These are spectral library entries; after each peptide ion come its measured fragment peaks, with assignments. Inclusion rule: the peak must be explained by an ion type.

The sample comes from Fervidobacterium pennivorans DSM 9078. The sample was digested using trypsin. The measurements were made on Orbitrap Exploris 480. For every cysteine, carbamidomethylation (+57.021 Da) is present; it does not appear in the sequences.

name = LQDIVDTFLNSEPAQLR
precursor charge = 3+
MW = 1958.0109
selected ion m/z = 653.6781
  Ion m/z      Int. Annotation
 120.0804       999     Imm-F
 141.1026        57 internal-PA-CO
 169.0964        51 internal-PA
 175.1184       206        y1
 201.1228       140 internal-DI-CO
 202.0826        84 internal-NS
 228.1326        86 internal-LN
 229.1179       107 internal-DI
 233.1637        57 internal-FL-CO
 242.1482       182        b2
 261.1592        60 internal-FL
 292.6791       176      y5++
 297.1546        72 internal-PAQ
 357.1747       269        b3
 470.2623        69        b4
 487.2942        76        y4
 567.3240        86    y5-NH3
 569.3289        93        b5
 584.3506       978        y5
 713.3919       153        y6
 785.3884        73        b7
 793.4212        53 y14-NH3++
 800.4237       314        y7
 896.4708        82    y8-H2O
 897.4482       145    y8-NH3
 914.4697       440        y8
 932.4666        70        b8
1027.5302       103    b9-H2O
$$$$
Estimated probability: 99%

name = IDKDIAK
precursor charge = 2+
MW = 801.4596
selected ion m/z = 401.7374
  Ion m/z      Int. Annotation
 129.1023       999    y1-H2O
 130.0864       418    y1-NH3
 147.1129       582        y1
 200.1396        60    y2-H2O
 201.1232       187        a2
 218.1499       233        y2
 229.1184       110        b2
 287.6818        56      y5++
 331.2348       134        y3
 345.1940        80      y6++
 359.1534       118 internal-DKD
 428.2525        79    y4-H2O
 446.2602       164        y4
 472.2396       167        b4
 574.3555       253        y5
 689.3829       643        y6
$$$$
Estimated probability: 99%

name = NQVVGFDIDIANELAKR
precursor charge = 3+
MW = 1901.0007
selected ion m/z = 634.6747
  Ion m/z      Int. Annotation
 120.0806       410     Imm-F
 171.1485       154 internal-VV-CO
 175.1186       266        y1
 199.1440        90 internal-VV
 201.1234       127 internal-DI-CO
 215.1155        49        a2
 226.0821       399    b2-NH3
 229.1176       103 internal-DI
 243.1084       999        b2
 256.1660        78 internal-VVG
 263.1030        79 internal-FD
 303.2136        49        y2
 320.1226       286 internal-GFD
 325.1499       119    b3-NH3
 342.1768       385        b3
 344.1447        73 internal-DID
 374.2498        98        y3
 419.1927       194 internal-VGFD
 433.2103        67 internal-GFDI
 457.7720        88      y8++
 487.3345        95        y4
 491.2120        54 internal-FDID
 515.2861        51      y9++
 571.8328       106     y10++
 616.3818        86        y5
 629.3410       145     y11++
 702.8715        82     y12++
 713.3958        50    y6-NH3
 730.4206       293        y6
 731.3929       358     y13++
 780.9192       265     y14++
 784.4252        82    y7-NH3
 801.4573       723        y7
 830.4478        71     y15++
 830.9545        95 y15++ isotope
 914.5421       331        y8
1012.5422        87    y9-NH3
1029.5675       669        y9
1142.6471       187       y10
1257.6848       209       y11
1461.7640       145       y13
$$$$
Estimated probability: 99%